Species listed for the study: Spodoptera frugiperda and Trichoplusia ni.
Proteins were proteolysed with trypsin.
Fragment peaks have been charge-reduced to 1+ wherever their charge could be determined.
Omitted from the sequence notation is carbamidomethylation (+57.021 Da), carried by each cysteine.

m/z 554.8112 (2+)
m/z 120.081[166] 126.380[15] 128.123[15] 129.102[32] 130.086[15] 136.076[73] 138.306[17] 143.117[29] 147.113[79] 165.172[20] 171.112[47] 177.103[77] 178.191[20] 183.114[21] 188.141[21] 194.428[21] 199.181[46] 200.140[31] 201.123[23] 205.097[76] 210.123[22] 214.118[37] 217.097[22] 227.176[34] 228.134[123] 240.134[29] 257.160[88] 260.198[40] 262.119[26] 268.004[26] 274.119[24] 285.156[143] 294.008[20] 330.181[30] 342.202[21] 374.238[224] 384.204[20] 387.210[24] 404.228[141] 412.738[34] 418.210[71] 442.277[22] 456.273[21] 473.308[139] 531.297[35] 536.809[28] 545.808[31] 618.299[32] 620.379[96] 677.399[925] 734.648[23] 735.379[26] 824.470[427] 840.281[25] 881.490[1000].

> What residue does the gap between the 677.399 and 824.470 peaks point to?
The distance between the peaks is 147.071, which fits the residue mass of phenylalanine (F), 147.068.

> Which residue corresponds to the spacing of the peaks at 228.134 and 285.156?
Peak-to-peak difference 57.022; matches glycine (G), residue mass 57.021.

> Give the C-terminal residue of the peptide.
The residue is lysine (K).

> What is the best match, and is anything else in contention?
1. GGLGFGFVNIK | 99%

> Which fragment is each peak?
147.113 y1 | 260.198 y2 | 374.238 y3 | 473.308 y4 | 620.379 y5 | 677.399 y6 | 824.470 y7 | 412.738 y7++ | 881.490 y8 | 228.134 b3 | 285.156 b4 | 735.379 b8 | 129.102 y1-H2O | 130.086 y1-NH3 | 404.228 y7-NH3++ | 210.123 b3-H2O | 618.299 b7-H2O | 200.140 a3 | 257.160 a4 | 545.808 precursor-H2O++ | 143.117 int. GL-CO | 171.112 int. GL | 177.103 int. GF-CO | 205.097 int. GF | 214.118 int. VN | 262.119 int. GFG | 418.210 int. GFVN | 120.081 imm. F